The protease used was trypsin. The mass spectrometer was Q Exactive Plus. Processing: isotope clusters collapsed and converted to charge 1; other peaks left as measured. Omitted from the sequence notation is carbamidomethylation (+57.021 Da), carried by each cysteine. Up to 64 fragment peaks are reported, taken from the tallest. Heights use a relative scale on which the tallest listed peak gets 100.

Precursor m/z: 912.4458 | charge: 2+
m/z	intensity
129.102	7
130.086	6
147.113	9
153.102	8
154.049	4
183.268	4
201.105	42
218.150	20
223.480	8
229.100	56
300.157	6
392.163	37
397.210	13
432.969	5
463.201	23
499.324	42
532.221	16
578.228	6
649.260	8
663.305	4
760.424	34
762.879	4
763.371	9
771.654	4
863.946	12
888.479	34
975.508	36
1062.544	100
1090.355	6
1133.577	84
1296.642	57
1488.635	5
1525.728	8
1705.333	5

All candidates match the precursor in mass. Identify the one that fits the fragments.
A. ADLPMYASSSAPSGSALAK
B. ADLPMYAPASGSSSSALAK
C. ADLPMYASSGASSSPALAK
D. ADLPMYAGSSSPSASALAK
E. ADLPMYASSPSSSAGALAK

Candidate C, ADLPMYASSGASSSPALAK.

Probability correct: 99%
Ions assigned:
- 147.11: y1
- 218.15: y2
- 499.32: y5
- 760.42: y8
- 888.48: y10
- 975.51: y11
- 1062.54: y12
- 1133.58: y13
- 1296.64: y14
- 762.88: y16 2+
- 300.16: b3
- 397.21: b4
- 129.10: y1-H2O
- 130.09: y1-NH3
- 201.11: internal PM-CO
- 229.10: internal PM
- 392.16: internal PMY
- 463.20: internal PMYA